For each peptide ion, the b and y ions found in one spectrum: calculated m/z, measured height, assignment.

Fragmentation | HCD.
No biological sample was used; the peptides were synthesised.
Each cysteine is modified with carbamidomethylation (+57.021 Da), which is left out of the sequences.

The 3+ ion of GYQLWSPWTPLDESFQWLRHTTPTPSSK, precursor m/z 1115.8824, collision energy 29
221.092 22 b2
349.151 100 b3
418.230 20 y4
462.235 38 b4
616.330 25 y6
648.314 28 b5
717.378 12 y7
735.346 28 b6
951.479 20 y16(2+)
1111.585 11 y10
1114.061 26 y19(2+)
1164.585 18 y20(2+)
1306.151 66 y22(2+)
1349.667 39 y23(2+)
1410.749 11 y12

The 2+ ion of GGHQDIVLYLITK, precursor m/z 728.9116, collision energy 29
147.113 62 y1
248.160 100 y2
252.109 94 b3
361.245 34 y3
380.168 49 b4
410.719 12 b8(2+)
474.329 25 y4
492.251 28 b9(2+)
495.195 41 b5
548.793 13 b10(2+)
608.279 38 b6
637.392 23 y5
671.890 85 y11(2+)
700.401 23 y12(2+)
707.347 40 b7
750.476 19 y6
820.431 50 b8
849.544 34 y7
983.495 58 b9
1077.655 40 y9
1096.579 36 b10
1205.714 39 y10
1209.663 15 b11

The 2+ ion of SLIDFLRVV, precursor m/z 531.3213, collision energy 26
118.086 3 y1
201.123 58 b2
217.155 4 y2
314.207 9 b3
317.208 1 y5(2+)
373.256 9 y3
423.248 3 b7(2+)
429.234 5 b4
431.263 11 y7(2+)
486.340 17 y4
576.303 1 b5
633.408 34 y5
748.435 100 y6
845.488 7 b7
861.519 79 y7
944.556 4 b8